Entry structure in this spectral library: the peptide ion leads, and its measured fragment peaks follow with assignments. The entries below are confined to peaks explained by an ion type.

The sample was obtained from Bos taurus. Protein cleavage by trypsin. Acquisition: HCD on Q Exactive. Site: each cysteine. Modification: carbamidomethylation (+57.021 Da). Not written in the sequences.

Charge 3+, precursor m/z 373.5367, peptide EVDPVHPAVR
175.119 42 y1
201.124 42 a2
211.107 25 b2-H2O
221.643 25 y4 2+
259.158 24 y7 3+
290.172 49 y5 2+
334.188 26 PVH internal
388.232 50 y7 2+
442.277 100 y4
445.747 18 y8 2+
579.337 51 y5
Confidence in the match: 99%

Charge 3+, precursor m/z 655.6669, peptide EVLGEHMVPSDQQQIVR
175.119 56 y1
197.129 26 VP internal
201.123 76 a2
211.108 27 b2-H2O
229.119 30 b2
274.188 35 y2
387.272 27 y3
515.328 65 y4
527.275 28 y9-NH3 2+
535.783 76 y9 2+
643.390 50 y5
771.445 38 y6
778.353 55 b7-H2O
796.353 25 b7
869.445 26 y7-NH3
877.427 85 b8-H2O
886.484 22 y7
895.430 61 b8
973.503 33 y8
1053.530 25 y9-NH3
1070.557 100 y9
Confidence in the match: 99%

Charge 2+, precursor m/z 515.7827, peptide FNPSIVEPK
147.112 32 y1
185.092 11 PS internal
201.123 15 SI internal
226.155 11 y2-H2O
227.138 10 y2-NH3
244.165 71 y2
245.093 15 b2-NH3
262.118 33 b2
355.198 11 y3-H2O
385.224 50 y7 2+
472.278 14 y4
506.776 53 precursor-H2O 2+
526.287 21 PSIVE internal
585.365 11 y5
672.394 21 y6
769.448 100 y7
Confidence in the match: 99%